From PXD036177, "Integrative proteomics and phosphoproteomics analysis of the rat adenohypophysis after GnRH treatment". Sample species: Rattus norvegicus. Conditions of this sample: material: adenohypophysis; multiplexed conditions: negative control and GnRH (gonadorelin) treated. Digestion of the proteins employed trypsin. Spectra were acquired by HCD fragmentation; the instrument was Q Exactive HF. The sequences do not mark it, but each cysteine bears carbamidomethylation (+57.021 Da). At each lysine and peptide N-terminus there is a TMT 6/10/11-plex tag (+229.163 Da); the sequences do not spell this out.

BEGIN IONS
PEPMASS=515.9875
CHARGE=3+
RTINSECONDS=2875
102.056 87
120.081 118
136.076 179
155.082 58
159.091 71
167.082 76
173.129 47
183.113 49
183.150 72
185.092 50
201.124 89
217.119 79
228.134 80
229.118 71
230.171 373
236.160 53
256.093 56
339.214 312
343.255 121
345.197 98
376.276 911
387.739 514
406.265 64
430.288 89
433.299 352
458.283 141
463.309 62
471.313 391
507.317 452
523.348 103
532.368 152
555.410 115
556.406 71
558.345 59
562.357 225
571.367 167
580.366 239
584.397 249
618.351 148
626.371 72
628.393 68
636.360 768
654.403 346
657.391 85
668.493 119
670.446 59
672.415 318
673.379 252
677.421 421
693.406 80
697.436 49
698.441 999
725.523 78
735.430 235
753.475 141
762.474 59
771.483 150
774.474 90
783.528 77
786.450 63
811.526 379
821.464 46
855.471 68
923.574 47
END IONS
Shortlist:
1. LQLNIVEMK (prob. 0.99)
Modifications: only the fixed ones | Chemical formula: C64[13C]8H126N14[15N]2O18S | Calculated monoisotopic mass: 1544.9366 Da | Protein: N(G),N(G)-dimethylarginine dimethylaminohydrolase 1 (Ddah1, O08557) | Location: 112-120 | Taxon: Rattus norvegicus
Assigned peaks: 102.056 (imm E), 201.124 (internal VE-CO), 228.134 (internal LN), 229.118 (internal VE), 230.171 (tag ion), 343.255 (b1), 376.276 (y1), 471.313 (b2), 507.317 (y2), 556.406 (a3), 584.397 (b3), 618.351 (y3-H2O), 636.360 (y3), 670.446 (a4), 698.441 (b4), 735.430 (y4), 783.528 (a5), 811.526 (b5)